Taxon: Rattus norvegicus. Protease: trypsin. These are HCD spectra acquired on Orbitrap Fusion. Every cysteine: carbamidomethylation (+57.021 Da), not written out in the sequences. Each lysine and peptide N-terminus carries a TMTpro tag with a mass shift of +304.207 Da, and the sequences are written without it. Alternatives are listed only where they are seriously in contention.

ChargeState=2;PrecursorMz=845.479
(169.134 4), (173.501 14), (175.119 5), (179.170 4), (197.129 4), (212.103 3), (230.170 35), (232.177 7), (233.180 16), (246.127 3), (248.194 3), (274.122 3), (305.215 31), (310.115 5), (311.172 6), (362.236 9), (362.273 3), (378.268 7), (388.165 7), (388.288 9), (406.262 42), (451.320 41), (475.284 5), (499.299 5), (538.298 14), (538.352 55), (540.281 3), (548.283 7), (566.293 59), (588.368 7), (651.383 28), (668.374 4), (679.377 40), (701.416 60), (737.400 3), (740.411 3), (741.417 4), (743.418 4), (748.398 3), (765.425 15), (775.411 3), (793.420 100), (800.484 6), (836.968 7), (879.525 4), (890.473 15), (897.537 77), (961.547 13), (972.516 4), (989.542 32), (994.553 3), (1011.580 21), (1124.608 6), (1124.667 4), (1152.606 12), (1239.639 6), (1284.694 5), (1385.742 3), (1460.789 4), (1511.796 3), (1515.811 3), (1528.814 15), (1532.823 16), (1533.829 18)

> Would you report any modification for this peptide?
No, there is none to report.

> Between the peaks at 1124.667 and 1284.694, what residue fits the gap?
The step is 160.027; cysteine (C) with carbamidomethylation has residue mass 160.031 and matches it.

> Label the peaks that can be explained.
y1: 451.320
y2: 538.352
y3: 701.416
y4: 800.484
y5: 897.537
y6: 1011.580
y7: 1124.667
y8: 1284.694
b1: 406.262
b2: 566.293
b3: 679.377
b4: 793.420
b5: 890.473
b6: 989.542
b7: 1152.606
b8: 1239.639
y5-H2O: 879.525
y6-NH3: 994.553
b2-H2O: 548.283
b4-H2O: 775.411
b6-NH3: 972.516
a1: 378.268
a2: 538.298
a3: 651.383
a4: 765.425
a6: 961.547
a7: 1124.608
prec-NH3²⁺: 836.968
internal PV-CO: 169.134
internal PV: 197.129
internal NP: 212.103
internal CI-CO: 246.127
internal CI: 274.122
internal NPV: 311.172
internal CIN: 388.165
tag ion: 305.215

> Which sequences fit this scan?
1. TCINPVYSK: near certain

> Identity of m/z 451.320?
At m/z 451.320 the ion is y1, which denotes the last residue (K), charge 1+.

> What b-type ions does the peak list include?
b1, b2, b3, b4, b5, b6, b7 and b8.